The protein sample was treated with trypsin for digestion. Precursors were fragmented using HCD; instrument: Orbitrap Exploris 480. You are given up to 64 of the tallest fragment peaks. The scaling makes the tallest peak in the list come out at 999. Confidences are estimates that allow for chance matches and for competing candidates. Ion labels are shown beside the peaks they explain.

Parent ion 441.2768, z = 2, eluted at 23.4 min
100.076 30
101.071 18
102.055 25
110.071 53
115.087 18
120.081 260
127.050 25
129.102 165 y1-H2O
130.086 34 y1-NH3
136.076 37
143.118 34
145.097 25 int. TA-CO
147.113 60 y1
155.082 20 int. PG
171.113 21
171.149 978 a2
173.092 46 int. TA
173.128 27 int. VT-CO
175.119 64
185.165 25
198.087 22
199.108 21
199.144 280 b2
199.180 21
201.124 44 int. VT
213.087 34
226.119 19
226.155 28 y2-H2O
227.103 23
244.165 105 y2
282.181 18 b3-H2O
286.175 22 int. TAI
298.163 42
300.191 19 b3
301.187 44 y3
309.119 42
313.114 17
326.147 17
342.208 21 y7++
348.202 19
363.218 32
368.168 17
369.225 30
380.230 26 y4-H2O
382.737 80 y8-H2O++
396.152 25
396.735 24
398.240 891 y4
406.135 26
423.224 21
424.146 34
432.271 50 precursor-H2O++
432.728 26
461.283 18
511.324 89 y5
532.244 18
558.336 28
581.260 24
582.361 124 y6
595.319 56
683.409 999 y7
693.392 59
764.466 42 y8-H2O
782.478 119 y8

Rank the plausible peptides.
  VVTAIPGPK (very high)

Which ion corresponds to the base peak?
Ion y7 is the peak at m/z 683.409: the last 7 residues (TAIPGPK), charge 1+.

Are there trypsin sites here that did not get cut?
The peptide contains none.

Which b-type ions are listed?
b2 and b3.